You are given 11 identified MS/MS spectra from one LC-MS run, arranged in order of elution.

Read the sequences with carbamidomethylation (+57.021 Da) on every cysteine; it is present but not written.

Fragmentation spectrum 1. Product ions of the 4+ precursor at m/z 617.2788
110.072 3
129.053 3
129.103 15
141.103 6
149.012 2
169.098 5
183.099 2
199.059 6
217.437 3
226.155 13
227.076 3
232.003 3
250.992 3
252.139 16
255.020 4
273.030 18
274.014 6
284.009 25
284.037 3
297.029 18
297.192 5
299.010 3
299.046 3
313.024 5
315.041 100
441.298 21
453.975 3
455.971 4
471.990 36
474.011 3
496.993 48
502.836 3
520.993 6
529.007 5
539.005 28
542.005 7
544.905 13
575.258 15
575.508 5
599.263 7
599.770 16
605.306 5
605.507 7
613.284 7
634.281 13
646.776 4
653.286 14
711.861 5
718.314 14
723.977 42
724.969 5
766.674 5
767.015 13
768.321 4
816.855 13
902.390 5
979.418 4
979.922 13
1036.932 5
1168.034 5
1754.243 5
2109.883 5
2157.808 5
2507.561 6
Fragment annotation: H immonium = 110.072 | a2 = 141.103 | b2 = 169.098 | y4(2+) = 252.139 | b3 = 297.192 | y16(3+) = 544.905 | y24(4+) = 575.258 | y24(4+) M+1 = 575.508 | y11(2+) = 599.263 | y20(3+) = 634.281 | y21(3+) = 653.286 | y23(3+) = 723.977 | y24(3+) = 766.674 | y24(3+) M+1 = 767.015 | y15(2+) = 768.321 | y16(2+) = 816.855 | y19(2+) = 902.390 | y21(2+) = 979.418 | y22(2+) = 1036.932
Likeliest peptide: APKPDGPGGGPGGSHMGGNYGDDRRG, fairly high, 90%
Monoisotopic mass: 2465.0891 Da

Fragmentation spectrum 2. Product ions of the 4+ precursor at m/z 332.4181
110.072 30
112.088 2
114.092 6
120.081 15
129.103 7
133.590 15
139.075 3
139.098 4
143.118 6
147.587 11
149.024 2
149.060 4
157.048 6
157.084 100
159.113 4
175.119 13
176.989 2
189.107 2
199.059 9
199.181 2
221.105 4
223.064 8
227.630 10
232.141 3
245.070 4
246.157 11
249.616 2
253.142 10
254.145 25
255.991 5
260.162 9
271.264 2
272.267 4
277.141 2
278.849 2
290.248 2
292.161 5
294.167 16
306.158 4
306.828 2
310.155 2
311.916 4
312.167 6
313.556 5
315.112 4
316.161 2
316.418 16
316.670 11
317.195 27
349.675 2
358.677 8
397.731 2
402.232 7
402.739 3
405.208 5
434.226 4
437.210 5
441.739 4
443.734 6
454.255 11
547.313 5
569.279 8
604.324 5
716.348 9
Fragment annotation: H immonium = 110.072 | R-NH3 immonium = 112.088 | F immonium = 120.081 | b2-NH3(2+) = 139.075 | b2(2+) = 147.587 | y1 = 175.119 | b3(2+) = 221.105 | y4(2+) = 227.630 | y2 = 246.157 | b4(2+) = 249.616 | b2-NH3 = 277.141 | b2 = 294.167 | b5(2+) = 306.158 | precursor-CH4SO(4+) = 316.418 | precursor-CH4SO(4+) M+1 = 316.670 | y3 = 317.195 | y6-H2O(2+) = 349.675 | y6(2+) = 358.677 | b4-CH4SO = 434.226 | b7(2+) = 437.210 | y8(2+) = 443.734 | y4 = 454.255 | b5-CH4SO = 547.313 | y5 = 569.279 | y6 = 716.348
Likeliest peptide: RHM[Oxidation]GLFDHAAR, high, 99%
Monoisotopic mass: 1325.6411 Da

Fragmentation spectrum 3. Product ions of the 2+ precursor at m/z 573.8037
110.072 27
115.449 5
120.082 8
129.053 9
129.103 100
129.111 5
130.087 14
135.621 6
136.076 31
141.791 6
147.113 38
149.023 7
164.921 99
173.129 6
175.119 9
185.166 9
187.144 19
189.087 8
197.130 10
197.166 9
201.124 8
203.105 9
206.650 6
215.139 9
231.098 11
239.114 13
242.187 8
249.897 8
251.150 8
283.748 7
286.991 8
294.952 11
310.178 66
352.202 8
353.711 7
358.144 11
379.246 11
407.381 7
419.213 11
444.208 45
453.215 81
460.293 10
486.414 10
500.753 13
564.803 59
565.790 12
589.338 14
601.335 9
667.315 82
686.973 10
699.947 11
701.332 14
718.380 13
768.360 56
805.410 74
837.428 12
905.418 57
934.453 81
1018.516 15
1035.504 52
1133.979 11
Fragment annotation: H immonium = 110.072 | y1-H2O = 129.103 | y1-NH3 = 130.087 | Y immonium = 136.076 | y1 = 147.113 | internal HT = 239.114 | b2 = 242.187 | internal IH = 251.150 | y2 = 310.178 | internal IHT = 352.202 | internal PME = 358.144 | b3 = 379.246 | b7(2+) = 419.213 | y7-H2O(2+) = 444.208 | y7(2+) = 453.215 | b8(2+) = 500.753 | precursor-H2O(2+) = 564.803 | y5 = 667.315 | y6 = 768.360 | b7 = 837.428 | y7 = 905.418 | y8 = 1018.516
Likeliest peptide: KIHTPMEYK, high, 99%
Monoisotopic mass: 1145.5903 Da

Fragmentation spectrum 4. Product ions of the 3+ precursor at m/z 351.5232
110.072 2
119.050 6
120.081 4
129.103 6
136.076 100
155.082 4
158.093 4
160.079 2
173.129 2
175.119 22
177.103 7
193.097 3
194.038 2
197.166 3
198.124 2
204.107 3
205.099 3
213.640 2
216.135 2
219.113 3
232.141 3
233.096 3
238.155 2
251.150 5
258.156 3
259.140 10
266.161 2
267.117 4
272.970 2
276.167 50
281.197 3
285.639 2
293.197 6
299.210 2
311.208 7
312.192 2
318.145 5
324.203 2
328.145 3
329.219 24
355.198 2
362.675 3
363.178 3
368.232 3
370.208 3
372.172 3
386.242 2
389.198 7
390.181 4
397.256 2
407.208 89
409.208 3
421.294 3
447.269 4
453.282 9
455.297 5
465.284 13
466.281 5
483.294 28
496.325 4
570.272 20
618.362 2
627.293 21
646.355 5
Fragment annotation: Y immonium = 136.076 | internal PG = 155.082 | y1-NH3 = 158.093 | y1 = 175.119 | b2-H2O = 198.124 | y3(2+) = 204.107 | internal MT-CO = 205.099 | b4(2+) = 213.640 | b2 = 216.135 | internal MT = 233.096 | y2-H2O = 258.156 | y2-NH3 = 259.140 | y2 = 276.167 | y4(2+) = 285.639 | b3-H2O = 311.208 | b3-NH3 = 312.192 | internal PGY = 318.145 | b3 = 329.219 | internal SLPG = 355.198 | y6(2+) = 362.675 | y3-H2O = 389.198 | y3-NH3 = 390.181 | y3 = 407.208 | a5 = 455.297 | b5-H2O = 465.284 | b5 = 483.294 | y4 = 570.272 | a6 = 618.362 | y5 = 627.293 | b6 = 646.355
Likeliest peptide: KSLPGYMTR, high, 99%
Monoisotopic mass: 1051.5485 Da

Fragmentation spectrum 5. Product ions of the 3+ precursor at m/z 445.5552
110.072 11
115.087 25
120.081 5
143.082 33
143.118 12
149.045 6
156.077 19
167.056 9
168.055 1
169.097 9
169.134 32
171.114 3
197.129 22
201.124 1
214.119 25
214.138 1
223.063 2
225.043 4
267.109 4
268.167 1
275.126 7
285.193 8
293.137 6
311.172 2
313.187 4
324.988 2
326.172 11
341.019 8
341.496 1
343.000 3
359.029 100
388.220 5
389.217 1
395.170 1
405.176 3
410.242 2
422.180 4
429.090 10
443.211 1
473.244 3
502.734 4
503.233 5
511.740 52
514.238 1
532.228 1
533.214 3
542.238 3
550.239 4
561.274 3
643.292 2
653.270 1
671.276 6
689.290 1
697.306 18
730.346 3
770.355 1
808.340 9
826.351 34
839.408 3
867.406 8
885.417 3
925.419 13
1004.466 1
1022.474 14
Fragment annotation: H immonium = 110.072 | a2 = 115.087 | F immonium = 120.081 | b2 = 143.082 | internal AV-CO = 143.118 | y1 = 156.077 | internal VP-CO = 169.134 | internal AV = 171.114 | internal VP = 197.129 | b3 = 214.119 | y4-NH3(2+) = 267.109 | internal AVP = 268.167 | y2-H2O = 275.126 | a4 = 285.193 | y2 = 293.137 | b4 = 313.187 | internal PVE = 326.172 | internal QEH = 395.170 | internal EFQ = 405.176 | b5 = 410.242 | y3 = 422.180 | internal PVEF = 473.244 | y8-H2O(2+) = 502.734 | y8-H2O(2+) M+1 = 503.233 | y8(2+) = 511.740 | y4-H2O = 532.228 | y4-NH3 = 533.214 | internal FQEH = 542.238 | y4 = 550.239 | y9(2+) = 561.274 | y5 = 697.306 | internal PVEFQE = 730.346 | y6-H2O = 808.340 | y6 = 826.351 | y7 = 925.419 | y8-H2O = 1004.466 | y8 = 1022.474
Likeliest peptide: AAAVPVEFQEHH, high, 99%
Monoisotopic mass: 1333.6415 Da

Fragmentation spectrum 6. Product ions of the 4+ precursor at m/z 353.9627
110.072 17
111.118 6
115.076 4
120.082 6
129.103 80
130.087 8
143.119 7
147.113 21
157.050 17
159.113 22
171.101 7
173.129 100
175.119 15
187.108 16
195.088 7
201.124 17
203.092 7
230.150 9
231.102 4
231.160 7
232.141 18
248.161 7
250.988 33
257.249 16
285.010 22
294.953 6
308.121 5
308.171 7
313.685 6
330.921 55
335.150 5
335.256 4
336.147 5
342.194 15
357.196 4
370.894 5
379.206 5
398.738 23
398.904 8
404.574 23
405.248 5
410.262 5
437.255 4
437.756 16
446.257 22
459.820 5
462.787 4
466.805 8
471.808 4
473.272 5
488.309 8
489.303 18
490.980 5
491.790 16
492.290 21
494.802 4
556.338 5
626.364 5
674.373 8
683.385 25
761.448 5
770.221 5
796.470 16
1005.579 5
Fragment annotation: H immonium = 110.072 | F immonium = 120.082 | y1-H2O = 129.103 | y1-NH3 = 130.087 | y1 = 147.113 | y2-H2O = 230.150 | y2 = 248.161 | internal IGH = 308.171 | y5(2+) = 313.685 | y6(2+) = 342.194 | y10(3+) = 370.894 | y7(2+) = 398.738 | y4 = 489.303 | y9(2+) = 491.790 | y5 = 626.364 | y6 = 683.385 | y7 = 796.470
Likeliest peptide: [Acetyl]-FIKSVIGHLQTK, high, 99%
Monoisotopic mass: 1411.8187 Da

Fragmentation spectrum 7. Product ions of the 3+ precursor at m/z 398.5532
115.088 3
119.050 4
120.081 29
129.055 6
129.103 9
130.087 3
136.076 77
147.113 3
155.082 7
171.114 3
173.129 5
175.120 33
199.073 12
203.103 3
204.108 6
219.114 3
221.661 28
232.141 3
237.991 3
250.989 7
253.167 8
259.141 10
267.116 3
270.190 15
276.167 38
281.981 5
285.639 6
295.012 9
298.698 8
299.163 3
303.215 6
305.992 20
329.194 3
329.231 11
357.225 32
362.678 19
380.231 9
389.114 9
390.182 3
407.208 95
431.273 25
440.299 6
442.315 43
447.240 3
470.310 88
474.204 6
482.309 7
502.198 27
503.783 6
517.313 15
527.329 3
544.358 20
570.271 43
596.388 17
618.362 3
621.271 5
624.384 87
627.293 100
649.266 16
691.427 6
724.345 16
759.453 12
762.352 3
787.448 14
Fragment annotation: Y immonium = 136.076 | internal PG = 155.082 | y1 = 175.120 | y3(2+) = 204.108 | y2-NH3 = 259.141 | y2 = 276.167 | y4(2+) = 285.639 | y6(2+) = 362.678 | y3-NH3 = 390.182 | y3 = 407.208 | y4 = 570.271 | y5 = 627.293 | y6 = 724.345
Likeliest peptide: [Acetyl]-VKSLPGYMTR, fairly high, 90%
Monoisotopic mass: 1192.6274 Da

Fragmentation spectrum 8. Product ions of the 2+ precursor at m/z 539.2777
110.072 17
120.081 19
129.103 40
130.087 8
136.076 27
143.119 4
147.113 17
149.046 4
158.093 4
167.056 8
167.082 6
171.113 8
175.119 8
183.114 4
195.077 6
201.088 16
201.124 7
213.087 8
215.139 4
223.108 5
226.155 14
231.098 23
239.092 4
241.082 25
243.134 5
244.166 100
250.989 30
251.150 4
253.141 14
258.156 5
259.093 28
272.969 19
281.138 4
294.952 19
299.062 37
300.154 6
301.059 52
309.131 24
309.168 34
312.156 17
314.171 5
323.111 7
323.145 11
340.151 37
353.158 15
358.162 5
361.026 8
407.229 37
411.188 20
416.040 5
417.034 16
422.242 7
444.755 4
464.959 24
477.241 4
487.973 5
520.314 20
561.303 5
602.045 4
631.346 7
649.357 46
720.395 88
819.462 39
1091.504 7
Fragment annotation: y1-H2O = 129.103 | y1-NH3 = 130.087 | Y immonium = 136.076 | internal VA-CO = 143.119 | y1 = 147.113 | internal VA = 171.113 | internal AE = 201.088 | internal EL-CO = 215.139 | y2-H2O = 226.155 | a2 = 231.098 | b2-H2O = 241.082 | internal EL = 243.134 | y2 = 244.166 | b2 = 259.093 | internal EVA = 300.154 | internal AEL = 314.171 | b3-H2O = 340.151 | b3 = 358.162 | y3 = 407.229 | b4-H2O = 411.188 | y4 = 520.314 | y5-H2O = 631.346 | y5 = 649.357 | y6 = 720.395 | y7 = 819.462
Likeliest peptide: EEVAELYPK, high, 99%
Monoisotopic mass: 1076.5390 Da

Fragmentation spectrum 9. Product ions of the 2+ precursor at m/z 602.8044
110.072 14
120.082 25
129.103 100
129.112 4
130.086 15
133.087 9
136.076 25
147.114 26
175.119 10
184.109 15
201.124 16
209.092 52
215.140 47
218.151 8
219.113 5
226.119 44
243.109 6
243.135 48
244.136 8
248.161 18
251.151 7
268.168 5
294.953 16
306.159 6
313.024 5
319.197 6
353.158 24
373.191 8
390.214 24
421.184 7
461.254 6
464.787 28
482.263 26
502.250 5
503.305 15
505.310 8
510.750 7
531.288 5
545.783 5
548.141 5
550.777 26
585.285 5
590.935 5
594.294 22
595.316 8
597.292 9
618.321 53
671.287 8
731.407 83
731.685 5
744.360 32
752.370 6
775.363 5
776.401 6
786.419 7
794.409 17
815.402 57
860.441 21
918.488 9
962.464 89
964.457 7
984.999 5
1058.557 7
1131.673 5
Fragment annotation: F immonium = 120.082 | y1-H2O = 129.103 | y1-NH3 = 130.086 | Y immonium = 136.076 | y1 = 147.114 | b2-NH3 = 226.119 | y2 = 248.161 | y3 = 319.197 | b3-NH3 = 373.191 | b3 = 390.214 | b4 = 461.254 | y4 = 482.263 | y9(2+) = 545.783 | precursor-NH3(2+) = 594.294 | y5 = 597.292 | y6 = 744.360 | y7 = 815.402 | y8 = 962.464
Likeliest peptide: [Carbamyl]-AKFAFDYATK, high, 99%
Monoisotopic mass: 1203.5924 Da

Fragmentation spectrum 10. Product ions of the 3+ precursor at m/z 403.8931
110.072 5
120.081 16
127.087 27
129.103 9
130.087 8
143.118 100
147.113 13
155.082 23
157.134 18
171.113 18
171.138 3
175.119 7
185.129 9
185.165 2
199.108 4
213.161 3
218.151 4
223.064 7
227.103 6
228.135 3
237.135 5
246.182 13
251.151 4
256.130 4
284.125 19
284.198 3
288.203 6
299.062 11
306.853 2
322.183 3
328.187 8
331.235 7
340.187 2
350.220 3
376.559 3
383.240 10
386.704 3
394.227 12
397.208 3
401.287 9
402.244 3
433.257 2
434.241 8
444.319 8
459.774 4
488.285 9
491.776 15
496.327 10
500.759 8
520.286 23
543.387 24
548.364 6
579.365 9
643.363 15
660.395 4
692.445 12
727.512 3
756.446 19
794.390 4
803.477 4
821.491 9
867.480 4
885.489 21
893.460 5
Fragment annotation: H immonium = 110.072 | internal GP-CO = 127.087 | y1-H2O = 129.103 | y1-NH3 = 130.087 | a2 = 143.118 | y1 = 147.113 | internal GP = 155.082 | b2 = 171.113 | internal PE-CO = 199.108 | internal PE = 227.103 | b3 = 228.135 | internal HV = 237.135 | y2 = 246.182 | internal LH = 251.151 | internal GPE = 284.125 | y5(2+) = 322.183 | y8(3+) = 328.187 | internal PEL = 340.187 | internal LHV = 350.220 | y3 = 383.240 | internal IGPE = 397.208 | y7-H2O(2+) = 434.241 | y8-CH4SO(2+) = 459.774 | y9-CH4SO(2+) = 488.285 | y8(2+) = 491.776 | y4 = 496.327 | y9(2+) = 520.286 | y5-CH4SO = 579.365 | y5 = 643.363 | y6-CH4SO = 692.445 | y6 = 756.446 | y7-CH4SO = 821.491 | y7-H2O = 867.480 | y7 = 885.489
Likeliest peptide: GIGPELM[Oxidation]LHVK, high, 99%
Monoisotopic mass: 1208.6587 Da

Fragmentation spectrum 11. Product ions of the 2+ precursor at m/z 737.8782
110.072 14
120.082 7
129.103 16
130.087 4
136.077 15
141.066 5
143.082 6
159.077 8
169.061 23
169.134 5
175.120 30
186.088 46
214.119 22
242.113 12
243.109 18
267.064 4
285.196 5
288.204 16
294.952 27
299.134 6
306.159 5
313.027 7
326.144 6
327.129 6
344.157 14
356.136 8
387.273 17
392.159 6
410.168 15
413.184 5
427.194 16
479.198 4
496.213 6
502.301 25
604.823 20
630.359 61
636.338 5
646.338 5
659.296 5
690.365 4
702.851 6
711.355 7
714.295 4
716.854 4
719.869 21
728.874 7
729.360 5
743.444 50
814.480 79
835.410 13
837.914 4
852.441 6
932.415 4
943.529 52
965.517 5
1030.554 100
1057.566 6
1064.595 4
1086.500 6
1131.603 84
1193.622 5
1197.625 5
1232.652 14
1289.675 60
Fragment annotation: internal GT-H2O = 141.066 | internal GT = 159.077 | b2-NH3 = 169.061 | y1 = 175.120 | b2 = 186.088 | b3 = 243.109 | y2 = 288.204 | b4-H2O = 326.144 | b4-NH3 = 327.129 | b4 = 344.157 | y3 = 387.273 | b5-H2O = 427.194 | y4 = 502.301 | y5 = 630.359 | y12-H2O(2+) = 636.338 | precursor-H2O(2+) = 728.874 | y6 = 743.444 | y7 = 814.480 | y8 = 943.529 | y9 = 1030.554 | y10 = 1131.603 | y11 = 1232.652 | y12 = 1289.675
Likeliest peptide: GQGTTSEAIQDVIR, high, 99%
Monoisotopic mass: 1473.7423 Da

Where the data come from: Species of origin: Homo sapiens. The data were collected using HCD fragmentation.